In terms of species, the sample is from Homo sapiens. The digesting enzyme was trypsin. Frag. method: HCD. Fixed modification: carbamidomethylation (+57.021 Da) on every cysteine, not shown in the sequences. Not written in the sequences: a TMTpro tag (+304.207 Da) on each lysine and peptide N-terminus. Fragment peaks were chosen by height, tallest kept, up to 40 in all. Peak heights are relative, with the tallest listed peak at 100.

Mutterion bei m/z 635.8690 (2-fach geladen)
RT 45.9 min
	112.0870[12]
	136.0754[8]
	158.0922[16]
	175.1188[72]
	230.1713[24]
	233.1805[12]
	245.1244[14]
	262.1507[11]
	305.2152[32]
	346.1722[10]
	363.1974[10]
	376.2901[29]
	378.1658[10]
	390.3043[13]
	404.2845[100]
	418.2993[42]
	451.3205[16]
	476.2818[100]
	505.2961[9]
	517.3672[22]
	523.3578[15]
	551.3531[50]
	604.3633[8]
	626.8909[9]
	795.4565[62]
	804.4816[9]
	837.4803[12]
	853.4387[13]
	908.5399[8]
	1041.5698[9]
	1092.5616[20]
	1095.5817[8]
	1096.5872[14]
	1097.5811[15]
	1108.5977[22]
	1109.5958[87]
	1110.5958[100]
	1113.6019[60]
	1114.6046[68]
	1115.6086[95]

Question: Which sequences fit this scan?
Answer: LVYDITSR
Reliability: 99%

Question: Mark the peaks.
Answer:
- immonium R-NH3, 112.0870
- immonium Y, 136.0754
- y1-NH3, 158.0922
- y1, 175.1188
- y2-NH3, 245.1244
- y2, 262.1507
- intact tag, 305.2152
- y3-NH3, 346.1722
- y3, 363.1974
- int. VYD, 378.1658
- a1, 390.3043
- b1, 418.2993
- y4, 476.2818
- b2, 517.3672
- b4, 795.4565
- y7, 853.4387
- b5, 908.5399

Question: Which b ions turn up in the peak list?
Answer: b1, b2, b4 and b5.